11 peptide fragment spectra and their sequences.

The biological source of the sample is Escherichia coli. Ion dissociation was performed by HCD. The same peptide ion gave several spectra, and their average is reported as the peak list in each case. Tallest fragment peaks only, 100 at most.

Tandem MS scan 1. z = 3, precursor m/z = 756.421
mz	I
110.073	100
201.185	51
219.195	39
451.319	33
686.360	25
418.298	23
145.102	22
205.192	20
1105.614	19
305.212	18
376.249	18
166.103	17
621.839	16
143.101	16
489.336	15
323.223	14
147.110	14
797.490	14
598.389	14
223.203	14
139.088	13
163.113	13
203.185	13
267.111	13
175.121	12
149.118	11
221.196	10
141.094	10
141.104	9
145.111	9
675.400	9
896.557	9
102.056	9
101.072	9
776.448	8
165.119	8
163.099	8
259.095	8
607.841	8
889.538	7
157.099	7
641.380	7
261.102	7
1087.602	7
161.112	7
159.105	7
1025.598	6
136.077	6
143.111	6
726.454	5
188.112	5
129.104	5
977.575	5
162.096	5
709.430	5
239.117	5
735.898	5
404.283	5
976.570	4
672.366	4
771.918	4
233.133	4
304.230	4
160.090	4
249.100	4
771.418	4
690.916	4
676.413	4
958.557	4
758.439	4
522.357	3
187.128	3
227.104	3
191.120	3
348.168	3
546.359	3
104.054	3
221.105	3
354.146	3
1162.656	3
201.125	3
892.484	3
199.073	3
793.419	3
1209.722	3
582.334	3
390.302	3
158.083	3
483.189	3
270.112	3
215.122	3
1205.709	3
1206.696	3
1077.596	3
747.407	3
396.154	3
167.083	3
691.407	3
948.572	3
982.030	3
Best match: (itraq8)-LAGETLSEHEVAQFK(itraq8)
Confidence in the match: 99%
Mods: an iTRAQ 8-plex tag on the N-terminus and an iTRAQ 8-plex tag on K15; Chemical formula: C87[13C]14H163N25[15N]2O31; Share of listed intensity explained: 43%
Peak identities: 451.319 -> y1, 598.389 -> y2, 726.454 -> y3, 797.490 -> y4, 896.557 -> y5, 1025.598 -> y6, 1162.656 -> y7, 418.298 -> b1, 489.336 -> b2, 546.359 -> b3, 675.400 -> b4, 776.448 -> b5, 889.538 -> b6, 976.570 -> b7, 1105.614 -> b8, 621.839 -> b9^2, 686.360 -> b10^2, 735.898 -> b11^2, 771.418 -> b12^2, 709.430 -> y3-NH3, 758.439 -> b5-H2O, 958.557 -> b7-H2O, 1087.602 -> b8-H2O, 390.302 -> a1, 948.572 -> a7, 354.146 -> int. SEH, 396.154 -> int. EHE, 483.189 -> int. SEHE, 101.072 -> Imm-Q, 102.056 -> Imm-E, 110.073 -> Imm-H, 305.212 -> intact tag, 676.413 -> b4 13C, 771.918 -> b12^2 13C, 977.575 -> b7 13C

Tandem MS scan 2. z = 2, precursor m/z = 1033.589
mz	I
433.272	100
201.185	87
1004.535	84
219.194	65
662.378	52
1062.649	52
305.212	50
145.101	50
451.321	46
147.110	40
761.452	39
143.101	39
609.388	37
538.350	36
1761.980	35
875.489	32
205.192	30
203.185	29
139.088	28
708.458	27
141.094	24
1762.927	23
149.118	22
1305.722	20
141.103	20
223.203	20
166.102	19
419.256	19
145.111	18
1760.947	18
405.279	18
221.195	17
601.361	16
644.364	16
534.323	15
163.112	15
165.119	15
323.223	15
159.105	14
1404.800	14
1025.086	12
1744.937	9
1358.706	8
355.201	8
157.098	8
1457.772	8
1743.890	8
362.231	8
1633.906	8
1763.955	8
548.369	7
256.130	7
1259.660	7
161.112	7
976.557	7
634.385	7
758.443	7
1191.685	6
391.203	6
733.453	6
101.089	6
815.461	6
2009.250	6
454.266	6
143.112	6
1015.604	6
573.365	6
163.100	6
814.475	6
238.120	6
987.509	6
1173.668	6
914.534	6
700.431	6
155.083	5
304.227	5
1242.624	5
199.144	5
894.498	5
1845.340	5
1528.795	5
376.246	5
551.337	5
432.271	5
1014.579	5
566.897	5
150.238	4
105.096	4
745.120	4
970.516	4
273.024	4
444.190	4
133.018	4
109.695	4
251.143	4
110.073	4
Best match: (itraq8)-QTQVNEPGTVVASK(itraq8)
Confidence in the match: 99%
Mods: an iTRAQ 8-plex tag on the N-terminus and an iTRAQ 8-plex tag on K14; Chemical formula: C75[13C]14H152N24[15N]2O29; Share of listed intensity explained: 46%
Peak identities: 451.321 -> y1, 538.350 -> y2, 609.388 -> y3, 708.458 -> y4, 1062.649 -> y8, 1191.685 -> y9, 1305.722 -> y10, 1404.800 -> y11, 1633.906 -> y13, 433.272 -> b1, 534.323 -> b2, 662.378 -> b3, 761.452 -> b4, 875.489 -> b5, 1004.535 -> b6, 1259.660 -> b9, 1358.706 -> b10, 1457.772 -> b11, 1173.668 -> y9-H2O, 644.364 -> b3-H2O, 987.509 -> b6-NH3, 1242.624 -> b9-NH3, 405.279 -> a1, 634.385 -> a3, 733.453 -> a4, 1025.086 -> p-NH3^2, 155.083 -> int. PG, 199.144 -> int. VV, 238.120 -> int. PGT-H2O, 256.130 -> int. PGT, 355.201 -> int. PGTV, 454.266 -> int. PGTVV, 305.212 -> intact tag

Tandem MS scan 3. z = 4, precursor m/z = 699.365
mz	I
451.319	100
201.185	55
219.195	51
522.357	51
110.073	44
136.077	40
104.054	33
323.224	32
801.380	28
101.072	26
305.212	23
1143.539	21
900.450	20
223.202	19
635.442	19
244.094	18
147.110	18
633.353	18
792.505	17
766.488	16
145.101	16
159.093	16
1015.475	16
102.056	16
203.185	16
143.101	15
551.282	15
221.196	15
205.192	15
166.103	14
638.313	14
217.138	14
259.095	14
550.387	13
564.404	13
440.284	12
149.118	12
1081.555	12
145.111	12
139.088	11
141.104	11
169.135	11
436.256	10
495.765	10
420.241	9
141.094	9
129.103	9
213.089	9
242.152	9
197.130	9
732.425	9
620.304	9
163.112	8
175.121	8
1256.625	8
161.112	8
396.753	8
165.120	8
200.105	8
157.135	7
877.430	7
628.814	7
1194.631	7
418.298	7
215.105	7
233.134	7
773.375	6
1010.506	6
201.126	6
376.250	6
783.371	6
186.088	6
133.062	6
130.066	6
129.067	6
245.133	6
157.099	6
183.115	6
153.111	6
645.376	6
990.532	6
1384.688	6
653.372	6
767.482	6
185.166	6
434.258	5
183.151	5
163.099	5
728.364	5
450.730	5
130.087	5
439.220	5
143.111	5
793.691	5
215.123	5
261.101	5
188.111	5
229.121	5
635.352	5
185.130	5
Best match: (itraq8)-MDSYVDQLQAQGGSMIMLAK(itraq8)
Confidence in the match: 99%
Mods: an iTRAQ 8-plex tag on the N-terminus and an iTRAQ 8-plex tag on K20; Chemical formula: C106[13C]14H200N30[15N]2O37S3; Share of listed intensity explained: 36%
Peak identities: 451.319 -> y1, 522.357 -> y2, 635.442 -> y3, 766.488 -> y4, 440.284 -> y5^2, 436.256 -> b1, 551.282 -> b2, 638.313 -> b3, 801.380 -> b4, 900.450 -> b5, 1015.475 -> b6, 1143.539 -> b7, 1256.625 -> b8, 1384.688 -> b9, 620.304 -> b3-H2O, 783.371 -> b4-H2O, 773.375 -> a4, 101.072 -> Imm-Q, 104.054 -> Imm-M, 136.077 -> Imm-Y, 305.212 -> intact tag, 767.482 -> y4 13C

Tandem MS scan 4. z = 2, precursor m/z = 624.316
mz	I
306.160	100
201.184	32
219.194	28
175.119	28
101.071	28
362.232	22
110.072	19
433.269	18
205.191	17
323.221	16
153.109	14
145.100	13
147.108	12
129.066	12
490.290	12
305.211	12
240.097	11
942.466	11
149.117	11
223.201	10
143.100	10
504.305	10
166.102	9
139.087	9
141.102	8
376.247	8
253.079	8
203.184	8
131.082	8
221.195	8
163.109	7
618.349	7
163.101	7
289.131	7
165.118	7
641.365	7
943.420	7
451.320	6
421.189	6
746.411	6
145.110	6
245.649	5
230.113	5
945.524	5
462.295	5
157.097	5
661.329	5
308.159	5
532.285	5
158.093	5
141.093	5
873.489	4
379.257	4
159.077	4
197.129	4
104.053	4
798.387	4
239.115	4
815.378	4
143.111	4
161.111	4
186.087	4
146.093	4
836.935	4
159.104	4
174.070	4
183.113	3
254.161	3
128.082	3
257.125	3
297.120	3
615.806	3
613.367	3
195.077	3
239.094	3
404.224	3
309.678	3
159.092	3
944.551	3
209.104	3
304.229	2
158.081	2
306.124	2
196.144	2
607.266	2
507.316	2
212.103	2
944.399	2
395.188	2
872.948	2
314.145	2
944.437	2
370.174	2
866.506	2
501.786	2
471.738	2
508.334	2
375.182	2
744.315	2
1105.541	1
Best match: (itraq8)-QAHWN(deam)MR
Confidence in the match: 99%
Mods: an iTRAQ 8-plex tag on the N-terminus and deamidation on N5; Chemical formula: C47[13C]7H82N17[15N]O14S; Share of listed intensity explained: 35%
Peak identities: 175.119 -> y1, 306.160 -> y2, 421.189 -> y3, 607.266 -> y4, 744.315 -> y5, 815.378 -> y6, 433.269 -> b1, 504.305 -> b2, 641.365 -> b3, 942.466 -> b5, 471.738 -> b5^2, 158.093 -> y1-NH3, 289.131 -> y2-NH3, 613.367 -> a3, 615.806 -> p-NH3^2, 101.071 -> Imm-Q, 104.053 -> Imm-M, 110.072 -> Imm-H, 159.092 -> Imm-W, 305.211 -> intact tag

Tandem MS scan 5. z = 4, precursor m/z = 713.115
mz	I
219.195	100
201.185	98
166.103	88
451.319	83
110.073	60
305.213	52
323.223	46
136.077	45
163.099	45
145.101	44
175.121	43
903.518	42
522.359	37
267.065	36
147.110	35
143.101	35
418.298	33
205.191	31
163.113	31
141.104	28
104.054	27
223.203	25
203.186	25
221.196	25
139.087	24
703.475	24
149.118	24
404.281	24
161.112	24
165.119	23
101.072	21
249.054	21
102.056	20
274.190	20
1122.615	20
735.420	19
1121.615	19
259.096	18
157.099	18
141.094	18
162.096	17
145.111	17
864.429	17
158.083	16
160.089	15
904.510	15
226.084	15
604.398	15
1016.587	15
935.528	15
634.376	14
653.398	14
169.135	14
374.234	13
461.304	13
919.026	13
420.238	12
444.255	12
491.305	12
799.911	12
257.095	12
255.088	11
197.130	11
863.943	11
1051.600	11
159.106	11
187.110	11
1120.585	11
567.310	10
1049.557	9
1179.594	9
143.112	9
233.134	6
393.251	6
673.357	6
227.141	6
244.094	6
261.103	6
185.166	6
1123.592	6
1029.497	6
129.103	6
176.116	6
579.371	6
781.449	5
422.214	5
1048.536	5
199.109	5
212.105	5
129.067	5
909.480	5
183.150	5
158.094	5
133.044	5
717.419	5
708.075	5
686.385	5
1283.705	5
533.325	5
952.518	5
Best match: (itraq8)-LTDTPAIVSTDADEM(ox)STQMAK(itraq8)
Confidence in the match: 90%
Mods: an iTRAQ 8-plex tag on the N-terminus, oxidation on M15 and an iTRAQ 8-plex tag on K21; Chemical formula: C105[13C]14H201N29[15N]2O44S2; Share of listed intensity explained: 20%
Peak identities: 451.319 -> y1, 522.359 -> y2, 653.398 -> y3, 781.449 -> y4, 418.298 -> b1, 634.376 -> b3, 735.420 -> b4, 903.518 -> b6, 1016.587 -> b7, 952.518 -> y6-NH3, 717.419 -> b4-H2O, 101.072 -> Imm-Q, 102.056 -> Imm-E, 104.054 -> Imm-M, 305.213 -> intact tag, 904.510 -> b6 13C

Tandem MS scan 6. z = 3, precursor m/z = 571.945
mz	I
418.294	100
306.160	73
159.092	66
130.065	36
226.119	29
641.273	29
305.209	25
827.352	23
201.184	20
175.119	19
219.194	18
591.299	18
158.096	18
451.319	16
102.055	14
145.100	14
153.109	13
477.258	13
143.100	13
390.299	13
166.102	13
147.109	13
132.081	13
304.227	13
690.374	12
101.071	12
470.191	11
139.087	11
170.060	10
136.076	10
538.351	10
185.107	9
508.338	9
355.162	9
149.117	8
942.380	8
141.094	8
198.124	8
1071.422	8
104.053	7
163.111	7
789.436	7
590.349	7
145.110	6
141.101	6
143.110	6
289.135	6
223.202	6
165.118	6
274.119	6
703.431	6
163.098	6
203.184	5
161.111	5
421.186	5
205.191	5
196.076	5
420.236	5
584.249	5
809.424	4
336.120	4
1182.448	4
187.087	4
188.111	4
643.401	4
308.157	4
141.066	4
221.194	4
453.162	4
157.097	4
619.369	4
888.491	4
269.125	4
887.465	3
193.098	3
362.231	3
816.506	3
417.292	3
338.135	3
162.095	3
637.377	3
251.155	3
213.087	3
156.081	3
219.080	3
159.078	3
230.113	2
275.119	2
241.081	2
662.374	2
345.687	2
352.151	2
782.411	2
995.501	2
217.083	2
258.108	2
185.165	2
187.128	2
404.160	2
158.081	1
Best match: (itraq8)-LPQEDWGYDMR
Confidence in the match: 99%
Mods: an iTRAQ 8-plex tag on the N-terminus; Chemical formula: C69[13C]7H112N19[15N]O23S; Share of listed intensity explained: 49%
Peak identities: 175.119 -> y1, 306.160 -> y2, 421.186 -> y3, 584.249 -> y4, 641.273 -> y5, 827.352 -> y6, 942.380 -> y7, 1071.422 -> y8, 418.294 -> b1, 289.135 -> y2-NH3, 404.160 -> y3-NH3, 1182.448 -> y9-NH3, 390.299 -> a1, 198.124 -> int. PQ-CO, 226.119 -> int. PQ, 230.113 -> int. QE-CO, 258.108 -> int. QE, 336.120 -> int. GYD, 355.162 -> int. PQE, 470.191 -> int. PQED, 101.071 -> Imm-Q, 102.055 -> Imm-E, 104.053 -> Imm-M, 136.076 -> Imm-Y, 159.092 -> Imm-W, 305.209 -> intact tag

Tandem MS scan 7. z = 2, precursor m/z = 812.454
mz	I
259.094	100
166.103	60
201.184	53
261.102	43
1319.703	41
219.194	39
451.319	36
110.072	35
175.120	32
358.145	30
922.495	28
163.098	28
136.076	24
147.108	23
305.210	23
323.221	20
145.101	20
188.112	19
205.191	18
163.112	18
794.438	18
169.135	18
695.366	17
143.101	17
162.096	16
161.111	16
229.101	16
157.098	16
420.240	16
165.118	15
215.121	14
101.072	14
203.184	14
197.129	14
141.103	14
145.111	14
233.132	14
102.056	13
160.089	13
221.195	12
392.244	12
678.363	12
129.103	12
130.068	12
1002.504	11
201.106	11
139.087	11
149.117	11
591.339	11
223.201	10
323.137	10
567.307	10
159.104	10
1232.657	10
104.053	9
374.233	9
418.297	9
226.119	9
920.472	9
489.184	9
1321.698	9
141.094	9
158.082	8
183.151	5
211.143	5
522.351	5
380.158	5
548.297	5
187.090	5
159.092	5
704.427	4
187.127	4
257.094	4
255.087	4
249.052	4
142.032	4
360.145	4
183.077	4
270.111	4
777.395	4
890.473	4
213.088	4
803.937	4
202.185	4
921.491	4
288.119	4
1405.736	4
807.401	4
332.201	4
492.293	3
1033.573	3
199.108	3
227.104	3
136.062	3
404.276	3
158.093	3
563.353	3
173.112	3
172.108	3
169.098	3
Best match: (itraq8)-SAQLLEGEFLGR
Confidence in the match: 90%
Mods: an iTRAQ 8-plex tag on the N-terminus; Chemical formula: C65[13C]7H118N19[15N]O22; Share of listed intensity explained: 12%
Peak identities: 175.120 -> y1, 492.293 -> y4, 678.363 -> y6, 807.401 -> y7, 920.472 -> y8, 1033.573 -> y9, 1232.657 -> y11, 392.244 -> b1, 591.339 -> b3, 704.427 -> b4, 158.093 -> y1-NH3, 563.353 -> a3, 803.937 -> p-NH3^2, 101.072 -> Imm-Q, 102.056 -> Imm-E, 305.210 -> intact tag, 921.491 -> y8 13C

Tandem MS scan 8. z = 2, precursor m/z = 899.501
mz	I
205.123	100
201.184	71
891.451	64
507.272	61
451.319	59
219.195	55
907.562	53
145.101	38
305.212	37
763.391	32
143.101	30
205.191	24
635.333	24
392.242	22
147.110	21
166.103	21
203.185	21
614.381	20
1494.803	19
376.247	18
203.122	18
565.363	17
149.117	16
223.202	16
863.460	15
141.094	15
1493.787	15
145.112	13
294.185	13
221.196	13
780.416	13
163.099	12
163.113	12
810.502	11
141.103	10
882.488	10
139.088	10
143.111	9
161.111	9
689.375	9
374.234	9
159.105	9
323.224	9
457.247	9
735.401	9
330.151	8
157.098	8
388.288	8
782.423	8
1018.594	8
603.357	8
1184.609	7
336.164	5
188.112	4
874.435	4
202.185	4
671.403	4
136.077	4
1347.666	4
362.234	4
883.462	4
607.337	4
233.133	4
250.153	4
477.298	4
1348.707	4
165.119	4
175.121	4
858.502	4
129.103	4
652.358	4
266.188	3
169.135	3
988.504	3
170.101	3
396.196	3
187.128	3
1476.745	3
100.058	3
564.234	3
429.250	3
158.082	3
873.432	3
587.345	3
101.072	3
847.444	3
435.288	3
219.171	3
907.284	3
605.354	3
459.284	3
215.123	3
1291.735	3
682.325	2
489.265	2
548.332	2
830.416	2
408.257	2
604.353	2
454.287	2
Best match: (itraq8)-SDQQQPPVYK(itraq8)
Confidence in the match: 99%
Mods: an iTRAQ 8-plex tag on the N-terminus and an iTRAQ 8-plex tag on K10; Chemical formula: C66[13C]14H128N20[15N]2O24; Share of listed intensity explained: 36%
Peak identities: 451.319 -> y1, 614.381 -> y2, 810.502 -> y4, 907.562 -> y5, 454.287 -> y5^2, 1291.735 -> y8, 392.242 -> b1, 507.272 -> b2, 635.333 -> b3, 763.391 -> b4, 891.451 -> b5, 988.504 -> b6, 1184.609 -> b8, 1018.594 -> y6-NH3, 489.265 -> b2-H2O, 873.432 -> b5-H2O, 874.435 -> b5-NH3, 607.337 -> a3, 735.401 -> a4, 863.460 -> a5, 294.185 -> int. PPV, 457.247 -> int. PPVY, 101.072 -> Imm-Q, 136.077 -> Imm-Y, 305.212 -> intact tag

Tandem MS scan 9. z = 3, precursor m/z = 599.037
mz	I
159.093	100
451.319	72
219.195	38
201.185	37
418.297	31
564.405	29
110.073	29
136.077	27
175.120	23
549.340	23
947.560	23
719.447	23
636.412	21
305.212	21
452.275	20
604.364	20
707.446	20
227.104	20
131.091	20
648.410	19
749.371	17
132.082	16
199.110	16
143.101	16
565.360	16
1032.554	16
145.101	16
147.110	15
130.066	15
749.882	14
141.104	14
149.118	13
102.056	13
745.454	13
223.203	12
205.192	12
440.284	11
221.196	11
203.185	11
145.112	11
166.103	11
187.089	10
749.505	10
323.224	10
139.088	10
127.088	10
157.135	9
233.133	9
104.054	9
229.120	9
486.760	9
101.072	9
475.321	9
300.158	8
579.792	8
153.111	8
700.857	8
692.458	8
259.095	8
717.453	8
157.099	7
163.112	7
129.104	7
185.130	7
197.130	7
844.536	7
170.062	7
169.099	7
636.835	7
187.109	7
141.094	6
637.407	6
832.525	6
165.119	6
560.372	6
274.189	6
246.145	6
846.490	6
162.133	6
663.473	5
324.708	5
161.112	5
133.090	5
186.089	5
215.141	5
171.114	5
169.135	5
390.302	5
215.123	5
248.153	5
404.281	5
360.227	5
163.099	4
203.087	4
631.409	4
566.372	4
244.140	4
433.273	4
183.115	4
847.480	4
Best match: (itraq8)-LMVALDVGGAIK(itraq8)
Confidence in the match: 99%
Mods: an iTRAQ 8-plex tag on the N-terminus and an iTRAQ 8-plex tag on K12; Chemical formula: C67[13C]14H143N19[15N]2O21S; Share of listed intensity explained: 22%
Peak identities: 451.319 -> y1, 564.405 -> y2, 692.458 -> y4, 418.297 -> b1, 549.340 -> b2, 648.410 -> b3, 719.447 -> b4, 832.525 -> b5, 947.560 -> b6, 274.189 -> y2-NH3^2, 390.302 -> a1, 186.089 -> int. GGA, 300.158 -> int. ALD, 104.054 -> Imm-M, 305.212 -> intact tag

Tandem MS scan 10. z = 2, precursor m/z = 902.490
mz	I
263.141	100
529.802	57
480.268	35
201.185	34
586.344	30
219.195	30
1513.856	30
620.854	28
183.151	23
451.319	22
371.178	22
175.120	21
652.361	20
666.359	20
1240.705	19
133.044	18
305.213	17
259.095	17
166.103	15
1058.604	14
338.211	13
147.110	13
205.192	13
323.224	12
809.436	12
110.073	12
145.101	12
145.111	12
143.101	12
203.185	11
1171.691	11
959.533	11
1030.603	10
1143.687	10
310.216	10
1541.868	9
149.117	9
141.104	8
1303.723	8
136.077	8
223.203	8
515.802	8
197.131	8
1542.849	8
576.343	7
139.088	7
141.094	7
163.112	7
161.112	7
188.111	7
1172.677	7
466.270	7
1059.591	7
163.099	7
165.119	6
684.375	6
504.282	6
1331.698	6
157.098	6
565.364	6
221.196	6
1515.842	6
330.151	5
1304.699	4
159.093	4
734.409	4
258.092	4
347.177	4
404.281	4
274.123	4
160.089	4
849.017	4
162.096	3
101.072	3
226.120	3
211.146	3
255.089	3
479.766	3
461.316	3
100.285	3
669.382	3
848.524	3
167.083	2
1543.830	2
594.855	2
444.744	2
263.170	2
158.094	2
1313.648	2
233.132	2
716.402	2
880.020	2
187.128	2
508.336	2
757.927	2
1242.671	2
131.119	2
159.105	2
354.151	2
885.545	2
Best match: (itraq8)-RDGTPGAVLC(cam)PIPF
Confidence in the match: 99%
Mods: an iTRAQ 8-plex tag on the N-terminus and carbamidomethylation on C10; Chemical formula: C74[13C]7H130N21[15N]O22S; Share of listed intensity explained: 43%
Peak identities: 263.141 -> y2, 461.316 -> b1, 576.343 -> b2, 734.409 -> b4, 959.533 -> b7, 480.268 -> b7^2, 1058.604 -> b8, 529.802 -> b8^2, 1171.691 -> b9, 586.344 -> b9^2, 1331.698 -> b10, 666.359 -> b10^2, 1541.868 -> b12, 716.402 -> b4-H2O, 1030.603 -> a8, 1143.687 -> a9, 1303.723 -> a10, 1513.856 -> a12, 226.120 -> int. PGA, 371.178 -> int. LC(cam)P, 133.044 -> Imm-C(cam), 305.213 -> intact tag, 1059.591 -> b8 13C, 1172.677 -> b9 13C, 1542.849 -> b12 13C, 1543.830 -> b12 13C2

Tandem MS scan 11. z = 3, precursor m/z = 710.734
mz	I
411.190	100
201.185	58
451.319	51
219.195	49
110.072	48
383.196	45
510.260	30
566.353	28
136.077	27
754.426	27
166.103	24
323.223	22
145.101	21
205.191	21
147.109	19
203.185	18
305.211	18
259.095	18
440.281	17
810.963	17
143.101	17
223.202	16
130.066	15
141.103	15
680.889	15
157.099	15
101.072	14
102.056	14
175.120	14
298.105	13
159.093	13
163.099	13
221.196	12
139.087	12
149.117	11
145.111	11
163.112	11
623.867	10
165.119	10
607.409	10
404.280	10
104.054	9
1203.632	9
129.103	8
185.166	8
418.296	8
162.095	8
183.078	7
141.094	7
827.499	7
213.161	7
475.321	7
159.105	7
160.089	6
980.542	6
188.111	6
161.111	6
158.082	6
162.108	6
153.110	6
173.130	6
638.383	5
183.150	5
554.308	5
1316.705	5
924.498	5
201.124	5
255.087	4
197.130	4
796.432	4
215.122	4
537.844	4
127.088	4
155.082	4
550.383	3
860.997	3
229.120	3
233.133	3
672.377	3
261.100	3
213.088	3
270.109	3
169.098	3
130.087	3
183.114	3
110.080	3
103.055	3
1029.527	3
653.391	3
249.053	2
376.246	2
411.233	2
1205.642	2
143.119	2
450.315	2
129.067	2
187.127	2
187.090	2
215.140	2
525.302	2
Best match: (itraq8)-VAYIDGGILQEIHIER
Confidence in the match: 90%
Mods: an iTRAQ 8-plex tag on the N-terminus; Chemical formula: C89[13C]7H156N25[15N]O28; Share of listed intensity explained: 15%
Peak identities: 175.120 -> y1, 554.308 -> y4, 796.432 -> y6, 924.498 -> y7, 404.280 -> b1, 475.321 -> b2, 638.383 -> b3, 980.542 -> b7, 101.072 -> Imm-Q, 102.056 -> Imm-E, 110.072 -> Imm-H, 136.077 -> Imm-Y, 305.211 -> intact tag